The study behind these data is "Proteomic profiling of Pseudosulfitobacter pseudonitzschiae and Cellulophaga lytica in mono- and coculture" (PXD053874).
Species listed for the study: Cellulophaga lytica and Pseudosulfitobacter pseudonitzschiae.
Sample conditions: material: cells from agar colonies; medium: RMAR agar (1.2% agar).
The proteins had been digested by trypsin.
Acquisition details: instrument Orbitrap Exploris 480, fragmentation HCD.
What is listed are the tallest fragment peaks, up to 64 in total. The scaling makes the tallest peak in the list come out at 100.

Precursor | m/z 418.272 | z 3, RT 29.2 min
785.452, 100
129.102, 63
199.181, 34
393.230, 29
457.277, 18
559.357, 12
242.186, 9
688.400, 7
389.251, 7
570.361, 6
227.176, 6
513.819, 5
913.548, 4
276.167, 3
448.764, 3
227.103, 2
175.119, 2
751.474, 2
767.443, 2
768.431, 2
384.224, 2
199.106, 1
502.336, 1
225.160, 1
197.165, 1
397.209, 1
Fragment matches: 175.119 (y1); 276.167 (y2); 389.251 (y3); 502.336 (y4); 559.357 (y5); 688.400 (y6); 785.452 (y7); 393.230 (y7 2+); 913.548 (y8); 457.277 (y8 2+); 513.819 (y9 2+); 570.361 (y10 2+); 227.176 (b2); 751.474 (b7); 767.443 (y7-H2O); 768.431 (y7-NH3); 384.224 (y7-H2O 2+); 448.764 (y8-NH3 2+); 199.181 (a2); 199.106 (internal PE-CO); 227.103 (internal PE); 242.186 (internal LK); 397.209 (internal PEGL)
Best candidate: LILKPEGLLTR
Assignment confidence: near certain
Modifications: none | Elemental formula: C58H105N15O15 | Share of listed intensity explained: 80% | Bonds covered: 10 of 10 | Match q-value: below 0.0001 | Protein match: Small ribosomal subunit protein uS9 (rpsI, F0RC29) | Position in protein: 94-104 | Measured neutral mass: 1251.794 Da | Residues the ladder does not order: none